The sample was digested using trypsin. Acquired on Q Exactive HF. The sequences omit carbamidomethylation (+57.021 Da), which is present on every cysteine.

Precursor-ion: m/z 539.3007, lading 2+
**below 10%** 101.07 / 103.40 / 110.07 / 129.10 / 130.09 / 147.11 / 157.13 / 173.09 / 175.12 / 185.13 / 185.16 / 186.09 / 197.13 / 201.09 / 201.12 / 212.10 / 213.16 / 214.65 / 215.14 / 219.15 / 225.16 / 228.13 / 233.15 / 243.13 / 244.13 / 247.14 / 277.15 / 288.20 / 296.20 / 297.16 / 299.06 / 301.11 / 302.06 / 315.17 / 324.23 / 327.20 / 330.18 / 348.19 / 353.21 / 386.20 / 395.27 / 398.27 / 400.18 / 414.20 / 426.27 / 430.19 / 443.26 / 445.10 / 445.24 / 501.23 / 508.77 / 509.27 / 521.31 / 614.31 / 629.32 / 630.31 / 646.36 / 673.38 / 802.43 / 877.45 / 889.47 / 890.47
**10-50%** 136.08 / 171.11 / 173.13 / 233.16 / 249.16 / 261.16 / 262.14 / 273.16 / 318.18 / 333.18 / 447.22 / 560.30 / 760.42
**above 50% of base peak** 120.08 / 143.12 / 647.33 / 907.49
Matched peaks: 147.11 y1, 262.14 y2, 333.18 y3, 447.22 y4, 560.30 y5, 647.33 y6, 760.42 y7, 907.49 y8, 171.11 b2, 318.18 b3, 129.10 y1-H2O, 130.09 y1-NH3, 244.13 y2-H2O, 315.17 y3-H2O, 430.19 y4-NH3, 629.32 y6-H2O, 630.31 y6-NH3, 889.47 y8-H2O, 890.47 y8-NH3, 445.24 y8-H2O++, 143.12 a2, 173.13 int. LS-CO, 186.09 int. NA, 201.12 int. LS, 219.15 int. VF-CO, 228.13 int. LN, 233.16 int. FL-CO, 247.14 int. VF, 261.16 int. FL, 301.11 int. NAD, 330.18 int. FLS-H2O, 348.19 int. FLS, 386.20 int. SLNA, 414.20 int. LNAD, 120.08 imm F
Peptide: AVFLSLNADK
Conf.: very high
Could also be: none
Calculated mass: 1076.5866 Da
Precursor mass error: +0.2 ppm
Share of listed intensity explained: 86%
Bonds covered: 8 of 9
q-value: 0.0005
Observed mass: 1076.587 Da
Stretches of unproven order: A1-V2